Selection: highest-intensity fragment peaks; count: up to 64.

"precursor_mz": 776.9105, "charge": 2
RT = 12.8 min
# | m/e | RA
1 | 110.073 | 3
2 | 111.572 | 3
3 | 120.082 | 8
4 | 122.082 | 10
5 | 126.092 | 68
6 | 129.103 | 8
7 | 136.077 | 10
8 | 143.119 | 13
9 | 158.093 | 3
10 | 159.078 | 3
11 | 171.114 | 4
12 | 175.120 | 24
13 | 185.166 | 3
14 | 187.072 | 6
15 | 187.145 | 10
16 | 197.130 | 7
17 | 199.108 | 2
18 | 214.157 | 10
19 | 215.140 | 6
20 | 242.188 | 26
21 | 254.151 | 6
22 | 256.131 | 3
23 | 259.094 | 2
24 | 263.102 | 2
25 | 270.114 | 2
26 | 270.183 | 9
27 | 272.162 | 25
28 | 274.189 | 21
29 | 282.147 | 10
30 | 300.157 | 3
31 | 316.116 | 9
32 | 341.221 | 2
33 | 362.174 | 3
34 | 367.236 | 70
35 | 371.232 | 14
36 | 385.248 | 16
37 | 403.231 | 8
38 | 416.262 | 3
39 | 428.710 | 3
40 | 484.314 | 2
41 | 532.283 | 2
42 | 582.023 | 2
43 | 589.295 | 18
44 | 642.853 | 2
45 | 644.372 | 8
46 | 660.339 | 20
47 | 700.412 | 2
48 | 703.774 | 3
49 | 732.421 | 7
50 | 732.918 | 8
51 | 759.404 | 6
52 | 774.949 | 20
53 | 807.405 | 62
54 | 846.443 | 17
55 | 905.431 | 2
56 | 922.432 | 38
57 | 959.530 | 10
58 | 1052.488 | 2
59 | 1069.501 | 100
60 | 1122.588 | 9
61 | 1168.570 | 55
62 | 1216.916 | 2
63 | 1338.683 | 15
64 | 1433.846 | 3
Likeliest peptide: ITK(ac)VFDFAGEEVR
P(correct): 99%
Modifications: acetylation on K3 | Calculated monoisotopic mass: 1551.7933 Da | Precursor error: +8.5 ppm | Share of listed intensity explained: 79% | Bonds covered: 11 of 12 | Neutral mass: 1551.806 Da | Order not fixed by the main ion series: I1-T2
Fragment annotation:
120.082: immonium F
126.092: immonium K(ac)-NH3
143.119: immonium K(ac)
158.093: y1-NH3+
159.078: int GE-CO
175.120: y1+
187.072: int GE
187.145: a2+
197.130: b2-H2O+
215.140: b2+
242.188: int K(ac)V-CO
254.151: int TK(ac)-H2O
259.094: int EE
263.102: int FD
270.183: int K(ac)V
272.162: int TK(ac)
274.189: y2+
316.116: int GEE
362.174: int VFD
367.236: b3-H2O+
371.232: int TK(ac)V
385.248: b3+
403.231: y3+
484.314: b4+
532.283: y4+
589.295: y5+
660.339: y6+
807.405: y7+
922.432: y8+
1052.488: y9-NH3+
1069.501: y9+
1168.570: y10+
1338.683: y11+

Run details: Sample origin: Homo sapiens. Recorded for this sample: method: trypsin digestion; ptm analysed: acetylation. Digestion: trypsin. The experiment used HCD for fragmentation.